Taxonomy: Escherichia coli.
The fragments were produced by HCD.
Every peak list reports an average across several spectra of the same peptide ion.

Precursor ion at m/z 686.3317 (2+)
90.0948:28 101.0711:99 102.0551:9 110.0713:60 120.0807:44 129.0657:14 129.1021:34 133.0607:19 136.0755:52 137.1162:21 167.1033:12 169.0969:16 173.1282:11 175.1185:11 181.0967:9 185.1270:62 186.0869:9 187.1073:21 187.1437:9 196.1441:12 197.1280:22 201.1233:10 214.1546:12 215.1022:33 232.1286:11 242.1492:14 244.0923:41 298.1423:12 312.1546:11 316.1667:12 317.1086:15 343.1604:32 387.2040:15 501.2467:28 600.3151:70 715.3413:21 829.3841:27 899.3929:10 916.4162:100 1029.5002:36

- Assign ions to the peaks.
  y8 916.4162, immonium Q 101.0711, y5 600.3151, y1 185.1270, int. DQ 244.0923, y9 1029.5002, b2 215.1022, b3 343.1604, y4 501.2467, y7 829.3841, y6 715.3413, a2 187.1073, y3 387.2040, int. SND 317.1086, int. QL 242.1492, y2 316.1667, int. QL-CO 214.1546, int. LS-CO 173.1282, y8-NH3 899.3929, int. LS 201.1233, int. NA 186.0869

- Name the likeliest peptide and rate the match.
  VDQLSNDVNAMR[Label:13C(6)15N(4)]
Match confidence: very strong
Also possible: none found

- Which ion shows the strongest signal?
  m/z 916.4162, ion y8, the last 8 residues (SNDVNAMR), charge 1+.

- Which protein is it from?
  Major outer membrane lipoprotein Lpp (lpp, P69776), residues 41 to 52.

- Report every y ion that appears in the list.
  y1, y2, y3, y4, y5, y6, y7, y8 and y9.

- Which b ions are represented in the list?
  b2 and b3.